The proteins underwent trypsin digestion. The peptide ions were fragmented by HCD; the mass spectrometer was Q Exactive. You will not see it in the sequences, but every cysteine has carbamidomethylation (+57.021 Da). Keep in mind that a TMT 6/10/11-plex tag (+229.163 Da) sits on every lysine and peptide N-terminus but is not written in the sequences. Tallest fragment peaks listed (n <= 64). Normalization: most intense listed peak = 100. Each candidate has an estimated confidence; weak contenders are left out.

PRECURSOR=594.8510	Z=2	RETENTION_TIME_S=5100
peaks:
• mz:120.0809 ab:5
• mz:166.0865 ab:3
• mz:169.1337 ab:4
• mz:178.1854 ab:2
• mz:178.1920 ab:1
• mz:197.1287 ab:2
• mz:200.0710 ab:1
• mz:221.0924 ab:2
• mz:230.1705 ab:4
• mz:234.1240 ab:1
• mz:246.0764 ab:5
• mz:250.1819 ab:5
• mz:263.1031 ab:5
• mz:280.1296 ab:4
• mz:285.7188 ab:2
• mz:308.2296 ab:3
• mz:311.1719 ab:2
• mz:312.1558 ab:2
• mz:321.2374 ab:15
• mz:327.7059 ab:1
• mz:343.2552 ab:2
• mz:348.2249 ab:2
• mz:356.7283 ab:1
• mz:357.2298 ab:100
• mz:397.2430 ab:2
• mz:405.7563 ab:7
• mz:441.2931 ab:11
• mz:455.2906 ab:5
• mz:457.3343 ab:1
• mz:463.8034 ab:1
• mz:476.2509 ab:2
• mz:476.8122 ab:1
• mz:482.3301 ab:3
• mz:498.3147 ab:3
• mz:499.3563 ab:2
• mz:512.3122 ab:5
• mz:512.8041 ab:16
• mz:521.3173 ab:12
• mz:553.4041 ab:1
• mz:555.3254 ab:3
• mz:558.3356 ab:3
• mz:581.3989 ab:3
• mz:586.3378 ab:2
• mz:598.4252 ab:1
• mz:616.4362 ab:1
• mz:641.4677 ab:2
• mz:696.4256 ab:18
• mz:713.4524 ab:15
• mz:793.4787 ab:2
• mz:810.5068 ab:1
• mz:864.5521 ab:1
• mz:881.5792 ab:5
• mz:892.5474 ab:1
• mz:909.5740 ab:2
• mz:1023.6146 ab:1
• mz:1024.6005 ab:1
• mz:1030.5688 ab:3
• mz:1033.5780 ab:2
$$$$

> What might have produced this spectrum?
1) LRVDPVNF, probability 99%

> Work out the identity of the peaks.
120.0809 = imm(F), 166.0865 = y1, 169.1337 = int PV-CO, 197.1287 = int PV, 230.1705 = tag ion, 263.1031 = y2-NH3, 280.1296 = y2, 311.1719 = int PVN, 312.1558 = int VDP, 343.2552 = b1, 348.2249 = b4-H2O²⁺, 357.2298 = b4²⁺, 397.2430 = b5-NH3²⁺, 405.7563 = b5²⁺, 455.2906 = b6²⁺, 476.2509 = y4, 482.3301 = b2-NH3, 499.3563 = b2, 512.3122 = b7²⁺, 581.3989 = b3-NH3, 586.3378 = parent-NH3²⁺, 598.4252 = b3, 696.4256 = b4-NH3, 713.4524 = b4, 793.4787 = b5-NH3, 810.5068 = b5, 881.5792 = a6, 892.5474 = b6-NH3, 909.5740 = b6, 1023.6146 = b7